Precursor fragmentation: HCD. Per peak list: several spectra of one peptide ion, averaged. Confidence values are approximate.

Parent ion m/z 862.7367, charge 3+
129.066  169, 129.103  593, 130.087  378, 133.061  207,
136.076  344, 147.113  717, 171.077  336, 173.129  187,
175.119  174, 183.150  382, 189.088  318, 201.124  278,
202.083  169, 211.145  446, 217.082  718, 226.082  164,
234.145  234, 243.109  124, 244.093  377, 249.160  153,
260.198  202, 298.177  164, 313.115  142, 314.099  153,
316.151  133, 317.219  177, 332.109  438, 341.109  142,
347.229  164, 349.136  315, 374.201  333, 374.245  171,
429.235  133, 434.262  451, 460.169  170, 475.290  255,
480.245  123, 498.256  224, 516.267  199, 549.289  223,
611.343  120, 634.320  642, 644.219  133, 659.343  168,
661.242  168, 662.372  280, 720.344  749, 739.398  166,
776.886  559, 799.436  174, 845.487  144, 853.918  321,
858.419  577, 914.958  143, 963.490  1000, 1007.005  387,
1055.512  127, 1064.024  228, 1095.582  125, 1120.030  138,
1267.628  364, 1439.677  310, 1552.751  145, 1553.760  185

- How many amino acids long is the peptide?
  Its length is 24 residues.

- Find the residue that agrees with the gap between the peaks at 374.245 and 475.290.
  The spacing of 101.045 matches threonine (T), whose residue mass is 101.048.

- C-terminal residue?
  That is lysine (K).

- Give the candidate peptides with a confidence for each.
  * TDDQNSPLYIGN(deam)GDRAETYTGGLK, probability 99%

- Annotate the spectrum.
  129.103: y1-H2O
130.087: y1-NH3
136.076: Imm-Y
147.113: y1
183.150: int(PL-CO)
189.088: a2
202.083: int(NS)
211.145: int(PL)
217.082: b2
243.109: int(QN)
244.093: int(DQ)
260.198: y2
298.177: int(SPL)
314.099: b3-H2O
317.219: y3
332.109: b3
374.245: y4
460.169: b4
475.290: y5
634.320: y12(2+)
644.219: b6-NH3
659.343: int(PLYIGN(deam))
661.242: b6
720.344: y14(2+)
739.398: y7
776.886: y15(2+)
858.419: y16(2+)
914.958: y17(2+)
963.490: y18(2+)
1007.005: y19(2+)
1055.512: y20-NH3(2+)
1064.024: y20(2+)
1095.582: y10
1267.628: y12
1439.677: y14
1552.751: y15
1553.760: y15+i

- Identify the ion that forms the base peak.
  The peak at m/z 963.490 is the ion y18(2+), which here means the last 18 residues (PLYIGNGDRAETYTGGLK), charge 2+.

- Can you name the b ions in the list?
  b2, b3, b4 and b6.

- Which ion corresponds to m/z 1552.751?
  m/z: 1552.751 | Ion: y15 | Description: the last 15 residues (IGNGDRAETYTGGLK), charge 1+